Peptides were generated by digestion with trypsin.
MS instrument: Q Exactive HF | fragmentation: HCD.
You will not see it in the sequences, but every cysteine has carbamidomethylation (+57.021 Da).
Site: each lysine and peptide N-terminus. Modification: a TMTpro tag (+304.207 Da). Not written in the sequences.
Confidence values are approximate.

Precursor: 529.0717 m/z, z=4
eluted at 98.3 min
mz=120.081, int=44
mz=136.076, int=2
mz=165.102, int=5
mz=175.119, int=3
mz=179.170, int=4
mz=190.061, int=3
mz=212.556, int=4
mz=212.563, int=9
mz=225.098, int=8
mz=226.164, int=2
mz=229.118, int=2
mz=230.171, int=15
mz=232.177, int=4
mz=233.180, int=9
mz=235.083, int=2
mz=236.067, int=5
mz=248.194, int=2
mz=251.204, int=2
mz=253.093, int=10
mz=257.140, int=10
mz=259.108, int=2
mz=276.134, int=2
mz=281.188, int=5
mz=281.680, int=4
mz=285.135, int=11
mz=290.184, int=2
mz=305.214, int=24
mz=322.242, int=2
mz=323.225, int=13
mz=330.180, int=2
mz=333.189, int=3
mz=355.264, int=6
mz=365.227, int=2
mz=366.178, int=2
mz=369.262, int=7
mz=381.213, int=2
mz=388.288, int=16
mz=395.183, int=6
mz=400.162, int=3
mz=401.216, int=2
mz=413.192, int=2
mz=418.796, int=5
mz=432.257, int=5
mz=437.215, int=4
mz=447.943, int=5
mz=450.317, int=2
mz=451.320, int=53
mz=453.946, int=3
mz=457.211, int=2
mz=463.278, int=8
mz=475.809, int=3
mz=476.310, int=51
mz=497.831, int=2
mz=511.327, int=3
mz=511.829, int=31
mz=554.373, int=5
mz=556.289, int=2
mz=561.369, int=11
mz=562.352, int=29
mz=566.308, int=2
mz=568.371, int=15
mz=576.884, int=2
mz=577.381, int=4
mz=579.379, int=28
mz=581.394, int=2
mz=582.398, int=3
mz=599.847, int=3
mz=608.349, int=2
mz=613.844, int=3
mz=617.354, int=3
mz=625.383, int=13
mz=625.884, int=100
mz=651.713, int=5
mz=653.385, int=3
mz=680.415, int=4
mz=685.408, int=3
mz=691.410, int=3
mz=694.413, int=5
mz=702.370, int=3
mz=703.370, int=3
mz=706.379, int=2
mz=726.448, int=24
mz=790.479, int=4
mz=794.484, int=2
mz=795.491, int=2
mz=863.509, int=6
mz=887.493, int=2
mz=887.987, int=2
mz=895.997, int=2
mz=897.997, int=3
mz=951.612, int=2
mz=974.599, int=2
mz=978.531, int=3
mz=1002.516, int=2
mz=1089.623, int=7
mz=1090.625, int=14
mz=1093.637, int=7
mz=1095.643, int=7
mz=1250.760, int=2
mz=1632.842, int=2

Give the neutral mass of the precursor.
With 1.00728 as the proton mass, (m/z − 1.00728) × 4 = 2112.258 Da.

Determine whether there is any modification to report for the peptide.
None to report.

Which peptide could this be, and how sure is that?
KVDALDHFQK
Conf.: firm

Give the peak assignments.
y1 (451.320), y1^2+ (226.164), y2 (579.379), y3 (726.448), y4 (863.509), y4^2+ (432.257), y5 (978.531), b1^2+ (369.262), b2^2+ (418.796), b3 (951.612), b3^2+ (476.310), b4^2+ (511.829), b5^2+ (568.371), b6 (1250.760), b6^2+ (625.884), b7^2+ (694.413), b7^3+ (463.278), y2-H2O (561.369), y2-NH3 (562.352), y2-NH3^2+ (281.680), b7-H2O^2+ (685.408), int. DH-CO (225.098), int. LD (229.118), int. DH (253.093), int. HF-CO (257.140), int. FQ (276.134), int. HF (285.135), int. LDH (366.178), int. DHF (400.162), int. HFQ (413.192), int. ALDH (437.215), immonium F (120.081), intact tag (305.214)

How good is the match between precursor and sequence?
The error is +3.0 ppm relative to the theoretical m/z of 529.0701.

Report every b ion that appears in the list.
b1, b2, b3, b4, b5, b6 and b7.

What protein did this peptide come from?
DNA nucleotidylexotransferase (Dntt, P09838), residues 394 to 403.